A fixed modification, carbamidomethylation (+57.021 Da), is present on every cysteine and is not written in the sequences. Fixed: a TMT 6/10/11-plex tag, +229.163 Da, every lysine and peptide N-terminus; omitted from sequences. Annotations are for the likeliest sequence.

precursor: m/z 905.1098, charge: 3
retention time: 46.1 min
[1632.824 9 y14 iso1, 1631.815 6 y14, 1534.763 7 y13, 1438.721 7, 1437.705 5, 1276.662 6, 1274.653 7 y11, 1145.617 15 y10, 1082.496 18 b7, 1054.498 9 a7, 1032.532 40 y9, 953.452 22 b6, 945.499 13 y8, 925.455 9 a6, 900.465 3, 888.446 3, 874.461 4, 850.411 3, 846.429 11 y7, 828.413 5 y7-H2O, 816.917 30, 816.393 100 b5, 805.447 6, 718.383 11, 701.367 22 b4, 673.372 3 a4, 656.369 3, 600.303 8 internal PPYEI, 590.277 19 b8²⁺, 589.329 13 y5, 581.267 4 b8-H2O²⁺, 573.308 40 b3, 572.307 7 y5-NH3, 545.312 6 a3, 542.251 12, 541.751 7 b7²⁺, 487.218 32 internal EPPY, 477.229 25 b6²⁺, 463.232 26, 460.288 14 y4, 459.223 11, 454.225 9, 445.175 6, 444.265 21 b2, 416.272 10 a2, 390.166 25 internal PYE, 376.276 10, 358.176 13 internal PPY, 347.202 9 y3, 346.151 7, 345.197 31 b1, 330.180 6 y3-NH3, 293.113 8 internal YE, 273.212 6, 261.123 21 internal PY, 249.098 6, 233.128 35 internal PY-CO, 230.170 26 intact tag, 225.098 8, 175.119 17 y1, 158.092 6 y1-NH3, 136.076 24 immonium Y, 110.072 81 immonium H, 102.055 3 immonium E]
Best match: DVEQDHEPPYEISVQEEITAR (prob. 0.99)
Modified residues: only the fixed ones
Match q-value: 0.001
Source protein: 4'-phosphopantetheine phosphatase (Pank4, Q80YV4)
Precursor neutral mass: 2712.308 Da

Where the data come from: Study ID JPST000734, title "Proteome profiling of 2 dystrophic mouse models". The sample comes from Mus musculus. Sample details: strain: C57BL/6 background; material: tibialis anterior muscle; health: mixed: healthy and Duchenne muscular dystrophy models; time: 16 weeks of age; multiplexed genotypes: wild type, mdx, mdx52 (3 mice each); fraction: IEF fraction 13. Peptides were produced with trypsin as the protease. Fragmentation was carried out by HCD, with Q Exactive as the instrument.